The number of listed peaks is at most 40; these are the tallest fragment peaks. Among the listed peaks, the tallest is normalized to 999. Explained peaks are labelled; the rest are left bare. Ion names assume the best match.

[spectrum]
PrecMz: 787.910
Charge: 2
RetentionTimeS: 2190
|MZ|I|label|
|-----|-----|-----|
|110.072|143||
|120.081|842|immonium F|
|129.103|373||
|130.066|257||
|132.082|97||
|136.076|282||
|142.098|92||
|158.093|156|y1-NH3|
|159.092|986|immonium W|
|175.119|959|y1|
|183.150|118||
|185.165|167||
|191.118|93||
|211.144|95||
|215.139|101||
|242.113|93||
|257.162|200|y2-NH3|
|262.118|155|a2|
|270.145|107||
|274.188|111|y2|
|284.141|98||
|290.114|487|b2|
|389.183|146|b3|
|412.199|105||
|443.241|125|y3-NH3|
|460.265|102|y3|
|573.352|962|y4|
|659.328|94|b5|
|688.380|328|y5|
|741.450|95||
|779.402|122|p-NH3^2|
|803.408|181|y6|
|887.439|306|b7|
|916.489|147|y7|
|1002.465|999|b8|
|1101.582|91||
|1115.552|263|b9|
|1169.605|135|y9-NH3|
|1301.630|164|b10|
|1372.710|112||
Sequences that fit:
1. (+27.99)-NFVNRIDDIWVR, probability 90%
Molecular formula: C71H107N21O20
Calculated mass: 1573.8001 Da
Intensity explained: 76%
Cleavages seen: 9 of 11
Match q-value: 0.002
From protein: Putative Nitrite oxidoreductase, cytochrome c containing membrane subunit (NITMOv2_3640, A0A0K2GHE3)
Protein positions: 347-358
Protein's organism: Nitrospira moscoviensis

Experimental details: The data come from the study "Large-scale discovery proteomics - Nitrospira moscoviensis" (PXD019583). Sample organism: Nitrospira moscoviensis. Conditions of this sample: strain: M-1; genome: NZ_CP011801.1; material: cells; medium: NOB mineral salts medium with nitrite; setting: membrane bioreactor, steady state; extract: membrane protein fraction (DDM solubilised). Protein cleavage by trypsin. Spectrometer: Q Exactive.